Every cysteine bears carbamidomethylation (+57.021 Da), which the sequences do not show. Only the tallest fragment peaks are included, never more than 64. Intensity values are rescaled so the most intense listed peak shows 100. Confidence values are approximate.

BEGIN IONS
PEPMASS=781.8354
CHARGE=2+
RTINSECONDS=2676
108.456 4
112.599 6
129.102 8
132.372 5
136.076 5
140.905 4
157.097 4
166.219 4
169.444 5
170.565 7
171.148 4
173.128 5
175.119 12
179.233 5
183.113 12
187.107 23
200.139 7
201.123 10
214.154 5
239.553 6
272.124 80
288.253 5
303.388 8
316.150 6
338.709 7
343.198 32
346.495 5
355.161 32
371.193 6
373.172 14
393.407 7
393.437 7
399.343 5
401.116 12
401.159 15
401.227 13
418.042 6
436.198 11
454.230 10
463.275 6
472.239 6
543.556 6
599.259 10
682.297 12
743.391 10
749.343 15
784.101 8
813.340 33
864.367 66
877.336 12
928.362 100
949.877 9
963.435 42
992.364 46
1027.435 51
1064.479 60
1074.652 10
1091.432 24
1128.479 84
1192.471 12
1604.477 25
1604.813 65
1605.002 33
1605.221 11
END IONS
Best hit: VGDVTVDMM[Oxidation]YGGM[Oxidation]R (confidence 0.60); VGDVTVDM[Oxidation]MYGGM[Oxidation]R (confidence 0.40)
Localization is not certain.
Source protein: Citrate synthase (A0A3Q0KVH9)
Protein positions: 61-74
Taxon: Schistosoma mansoni
Measured neutral mass: 1561.656 Da
Assigned peaks for the first candidate: 175.119 (y1), 436.198 (y4), 599.259 (y5), 877.336 (y7), 992.364 (y8), 1091.432 (y9), 1192.471 (y10), 157.097 (b2), 272.124 (b3), 371.193 (b4), 472.239 (b5), 682.297 (y6-64), 813.340 (y7-64), 928.362 (y8-64), 1027.435 (y9-64), 1128.479 (y10-64), 454.230 (b5-18), 129.102 (a2), 343.198 (a4), 316.150 (int(DVT)), 373.172 (int(GDVT)), 136.076 (imm(Y))

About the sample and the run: Sample organism: Schistosoma mansoni. Sample details: material: esophageal fragment of adult worm; time: adult, 45 days after mouse infection. Digested with trypsin. Data acquired on Q Exactive HF.